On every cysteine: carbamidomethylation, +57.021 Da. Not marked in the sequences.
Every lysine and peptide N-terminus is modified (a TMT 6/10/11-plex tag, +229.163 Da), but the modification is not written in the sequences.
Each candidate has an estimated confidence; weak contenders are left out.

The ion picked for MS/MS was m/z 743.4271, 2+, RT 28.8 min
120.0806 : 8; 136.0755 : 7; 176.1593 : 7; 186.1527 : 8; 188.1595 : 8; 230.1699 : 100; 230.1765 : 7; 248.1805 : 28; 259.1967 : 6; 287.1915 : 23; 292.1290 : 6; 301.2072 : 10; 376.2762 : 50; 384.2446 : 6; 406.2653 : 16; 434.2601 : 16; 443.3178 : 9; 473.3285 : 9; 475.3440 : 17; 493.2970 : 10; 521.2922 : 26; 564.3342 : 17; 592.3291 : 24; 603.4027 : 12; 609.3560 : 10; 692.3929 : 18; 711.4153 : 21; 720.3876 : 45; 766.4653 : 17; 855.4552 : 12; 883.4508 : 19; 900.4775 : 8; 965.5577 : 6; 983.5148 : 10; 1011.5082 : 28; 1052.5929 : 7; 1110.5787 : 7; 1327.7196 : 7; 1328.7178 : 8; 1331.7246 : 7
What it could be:
* GFSAQYQVK 99%
Modifications: only the fixed ones
Elemental formula: C63[13C]8H110N14[15N]2O18
Precursor error: +0.2 ppm
Bonds covered: 8 of 8
Protein match: CUB and Sushi multiple domains 2 (Csmd2, A0ABK0LJ80)
Protein's organism: Rattus norvegicus
Observed mass: 1484.840 Da
Assignments:
ion	m/z
y1	376.2762
y2	475.3440
y3	603.4027
y4	766.4653
y6	965.5577
y7	1052.5929
b1	287.1915
b2	434.2601
b3	521.2922
b4	592.3291
b5	720.3876
b6	883.4508
b7	1011.5082
b8	1110.5787
a1	259.1967
a2	406.2653
a3	493.2970
a4	564.3342
a5	692.3929
a6	855.4552
a7	983.5148
internal QY	292.1290
imm. F	120.0806
imm. Y	136.0755
tag ion	230.1699

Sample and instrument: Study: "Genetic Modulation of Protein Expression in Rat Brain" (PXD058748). The sample comes from Rattus norvegicus. Sample conditions: material: whole brain. Cleaved with trypsin. Measured on Orbitrap Fusion (HCD).